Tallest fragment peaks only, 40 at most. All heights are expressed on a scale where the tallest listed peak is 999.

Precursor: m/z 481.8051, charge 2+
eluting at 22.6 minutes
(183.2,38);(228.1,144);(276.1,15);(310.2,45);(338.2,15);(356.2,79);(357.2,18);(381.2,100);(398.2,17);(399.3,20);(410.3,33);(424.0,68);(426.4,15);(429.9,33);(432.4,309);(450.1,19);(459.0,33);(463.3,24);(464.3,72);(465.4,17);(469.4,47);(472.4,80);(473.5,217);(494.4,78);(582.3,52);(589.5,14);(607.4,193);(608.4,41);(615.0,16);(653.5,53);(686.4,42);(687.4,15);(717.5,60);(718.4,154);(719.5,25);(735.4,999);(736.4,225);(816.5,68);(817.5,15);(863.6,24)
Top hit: VKQLLAYK (confidence 99%)
PTMs: none
Precursor error: -0.4 ppm
Bonds covered: 7 of 7
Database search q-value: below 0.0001
Protein's organism: Staphylococcus aureus
Precursor neutral mass: 961.596 Da
Order taken from the database: none
Assigned peaks: {"228.1": "b2", "310.2": "y2", "338.2": "b3-H2O", "356.2": "b3", "357.2": "b3 isotope", "381.2": "y3", "432.4": "y7++", "469.4": "b4", "494.4": "y4", "582.3": "b5", "607.4": "y5", "608.4": "y5 isotope", "653.5": "b6", "717.5": "y6-H2O", "718.4": "y6-NH3", "719.5": "y6-NH3 isotope", "735.4": "y6", "736.4": "y6 isotope", "816.5": "b7", "817.5": "b7 isotope", "863.6": "y7"}

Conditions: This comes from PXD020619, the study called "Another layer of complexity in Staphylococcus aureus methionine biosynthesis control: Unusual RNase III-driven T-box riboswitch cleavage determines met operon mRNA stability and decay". The sample was obtained from Staphylococcus aureus subsp. aureus str. Newman. Sample conditions: strain: Newman; material: cells; medium: chemically defined medium without methionine; treatment: methionine addition after methionine deprivation; dose: 10 mM methionine; time: 60 min after methionine addition; method: Orbitrap Elite, label-free. Protease: trypsin. Fragment ions were generated by CID. Fragment masses are of low resolution, good to about 0.5 m/z.